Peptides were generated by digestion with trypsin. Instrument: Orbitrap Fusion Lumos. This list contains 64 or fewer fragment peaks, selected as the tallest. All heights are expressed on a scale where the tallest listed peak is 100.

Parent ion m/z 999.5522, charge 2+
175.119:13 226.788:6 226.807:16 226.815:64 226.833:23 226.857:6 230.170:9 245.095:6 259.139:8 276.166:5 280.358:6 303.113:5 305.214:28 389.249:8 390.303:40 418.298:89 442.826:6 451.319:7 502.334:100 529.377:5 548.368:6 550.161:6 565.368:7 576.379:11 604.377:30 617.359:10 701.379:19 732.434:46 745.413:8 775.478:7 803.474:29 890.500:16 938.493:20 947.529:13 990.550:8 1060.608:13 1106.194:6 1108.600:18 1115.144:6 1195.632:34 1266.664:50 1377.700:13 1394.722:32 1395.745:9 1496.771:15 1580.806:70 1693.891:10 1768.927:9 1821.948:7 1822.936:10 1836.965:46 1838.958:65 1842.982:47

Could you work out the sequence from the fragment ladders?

The precursor has m/z 999.5522 and charge 2+, which gives a neutral mass of 1997.090 Da.

From a start of water plus a proton (19.018), the y ions read from the C-terminal end:
y1 175.119: +156.101 = R
y2 276.166: +101.047 = T
y3 389.249: +113.083 = L/I
y4 502.334: +113.085 = L/I
y5 617.359: +115.025 = D
y ion 938.493: +321.134 = residues not identified by this step
y ion 1108.600: +170.107 = a mass that would fit A + V, or G + L/I
y ion 1195.632: +87.032 = S
y ion 1266.664: +71.032 = A
y ion 1394.722: +128.058 = Q
y ion 1580.806: +186.084 = W
The gap from the last y ion to the whole peptide (MH+) is 417.29, which corresponds to L/I with the terminal +304.21

Reading the b ions from the N-terminus, with a proton (1.007) as the start:
b1 418.298: +417.291 = L/I with the terminal +304.21
b2 604.377: +186.079 = W
b3 732.434: +128.057 = Q
b4 803.474: +71.040 = A
b5 890.500: +87.026 = S
b6 947.529: +57.029 = G
b7 1060.608: +113.079 = L/I
b ion 1496.771: +436.163 = residues not identified by this step

So far the sequence reads [TMTpro]-LWQASGL(321.134 Da)DLLTR, with masses in place of the unread parts. L is written for L/I.

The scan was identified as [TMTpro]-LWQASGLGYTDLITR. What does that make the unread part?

GYT accounts for the 321.134 gap (calc. 321.132).
The peptide's calculated mass is 1997.091 Da.

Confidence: 99%
Fragment ions: 175.119 is y1, 276.166 is y2, 389.249 is y3, 502.334 is y4, 617.359 is y5, 938.493 is y8, 1108.600 is y10, 1195.632 is y11, 1266.664 is y12, 1394.722 is y13, 1580.806 is y14, 418.298 is b1, 604.377 is b2, 732.434 is b3, 803.474 is b4, 890.500 is b5, 947.529 is b6, 1060.608 is b7, 1496.771 is b11, 259.139 is y2-NH3, 701.379 is y6-NH3, 1377.700 is y13-NH3, 390.303 is a1, 576.379 is a2, 775.478 is a4, 990.550 is precursor-H2O++, 305.214 is whole tag